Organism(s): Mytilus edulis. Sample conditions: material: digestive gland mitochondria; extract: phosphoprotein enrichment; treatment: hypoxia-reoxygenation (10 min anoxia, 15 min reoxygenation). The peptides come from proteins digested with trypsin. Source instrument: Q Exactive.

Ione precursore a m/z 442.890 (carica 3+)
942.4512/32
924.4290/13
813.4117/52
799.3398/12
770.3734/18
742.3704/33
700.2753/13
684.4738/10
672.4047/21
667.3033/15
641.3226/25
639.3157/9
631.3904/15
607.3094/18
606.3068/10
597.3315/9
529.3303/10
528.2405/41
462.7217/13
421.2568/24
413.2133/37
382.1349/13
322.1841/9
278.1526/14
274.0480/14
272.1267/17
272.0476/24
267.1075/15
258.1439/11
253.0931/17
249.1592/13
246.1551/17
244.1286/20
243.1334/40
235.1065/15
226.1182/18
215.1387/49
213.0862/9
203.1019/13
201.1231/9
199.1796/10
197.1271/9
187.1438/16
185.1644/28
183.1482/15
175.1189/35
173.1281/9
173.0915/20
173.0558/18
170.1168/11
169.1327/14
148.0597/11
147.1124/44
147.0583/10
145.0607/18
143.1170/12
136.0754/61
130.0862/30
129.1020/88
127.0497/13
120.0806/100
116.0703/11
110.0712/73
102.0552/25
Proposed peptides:
  DGVIEATIDHEK, 99%
Modified residues: none
Chemical formula: C56H91N15O22
Share of listed intensity explained: 42%
Bonds covered: 9 of 11
Species: Mytilus edulis
Annotated peaks: 102.0552 is imm. E, 110.0712 is imm. H, 129.1020 is y1-H2O, 130.0862 is y1-NH3, 145.0607 is a2, 147.1124 is y1, 173.0558 is b2, 244.1286 is a3, 258.1439 is y2-H2O, 272.1267 is b3, 382.1349 is internal DHE, 413.2133 is y3, 462.7217 is y8-H2O^2, 528.2405 is y4, 641.3226 is y5, 742.3704 is y6, 813.4117 is y7, 924.4290 is y8-H2O, 942.4512 is y8